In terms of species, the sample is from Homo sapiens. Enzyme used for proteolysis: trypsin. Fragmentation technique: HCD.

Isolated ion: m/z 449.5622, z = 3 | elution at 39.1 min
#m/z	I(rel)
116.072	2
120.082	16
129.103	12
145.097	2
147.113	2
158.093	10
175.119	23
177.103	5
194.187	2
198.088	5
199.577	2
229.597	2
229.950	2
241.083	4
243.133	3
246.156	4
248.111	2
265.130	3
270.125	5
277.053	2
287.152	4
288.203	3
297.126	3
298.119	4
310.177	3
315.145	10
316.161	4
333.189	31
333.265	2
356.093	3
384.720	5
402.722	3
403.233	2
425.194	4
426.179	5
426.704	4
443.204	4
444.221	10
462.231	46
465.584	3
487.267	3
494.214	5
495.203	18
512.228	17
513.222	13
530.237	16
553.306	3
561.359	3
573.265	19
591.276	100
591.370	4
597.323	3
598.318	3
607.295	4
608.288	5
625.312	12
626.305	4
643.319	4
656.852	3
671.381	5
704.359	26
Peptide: QWQSLIEESAR
Match probability: 99%
Close rivals: none
Mods: none | Precursor error: +1.6 ppm | Matched intensity: 67% | Bond coverage: 9 of 10 | Source protein: Serine/threonine-protein kinase PAK 4 (PAK4, O96013) | Residues: 38-48 | Species: Homo sapiens | Stretches of unproven order: Q1-W2
Peak assignments:
- 158.093: y1-NH3
- 175.119: y1
- 243.133: int. IE
- 246.156: y2
- 287.152: a2
- 298.119: b2-NH3
- 315.145: b2
- 316.161: y3-NH3
- 333.189: y3
- 425.194: b3-H2O
- 426.179: b3-NH3
- 443.204: b3
- 444.221: y4-H2O
- 462.231: y4
- 512.228: b4-H2O
- 530.237: b4
- 573.265: y5-H2O
- 591.276: y5
- 625.312: b5-H2O
- 643.319: b5
- 704.359: y6